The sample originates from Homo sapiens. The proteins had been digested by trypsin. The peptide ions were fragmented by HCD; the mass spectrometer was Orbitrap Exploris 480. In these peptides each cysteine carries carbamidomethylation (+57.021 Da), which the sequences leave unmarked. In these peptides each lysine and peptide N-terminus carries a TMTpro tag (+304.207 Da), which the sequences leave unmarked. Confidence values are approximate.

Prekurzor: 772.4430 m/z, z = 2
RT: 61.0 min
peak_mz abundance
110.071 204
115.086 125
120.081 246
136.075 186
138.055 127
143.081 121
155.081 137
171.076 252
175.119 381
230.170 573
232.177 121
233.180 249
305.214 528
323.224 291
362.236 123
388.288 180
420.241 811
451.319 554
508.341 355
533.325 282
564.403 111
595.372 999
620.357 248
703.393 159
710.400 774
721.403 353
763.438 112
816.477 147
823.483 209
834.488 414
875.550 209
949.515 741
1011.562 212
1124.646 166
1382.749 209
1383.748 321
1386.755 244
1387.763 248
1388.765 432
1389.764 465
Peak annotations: 305.21 tag ion, 420.24 b1+, 451.32 y1+, 508.34 y2+, 533.33 b2+, 595.37 y3+, 620.36 b3+, 703.39 b4-H2O+, 710.40 y4+, 721.40 b4+, 763.44 precursor-H2O++, 816.48 b5-H2O+, 823.48 y5+, 834.49 b5+, 949.52 b6+, 1011.56 y7+, 1124.65 y8+
Best candidate: DISTLN(+0.98)SGK
Assignment confidence: very strong, 99%
Chemical formula: C54[13C]14H116N12[15N]4O23 | Precursor error: -2.3 ppm | Share of listed intensity explained: 56% | Taxon: Homo sapiens | Neutral mass: 1542.871 Da | Order not fixed by the main ion series: none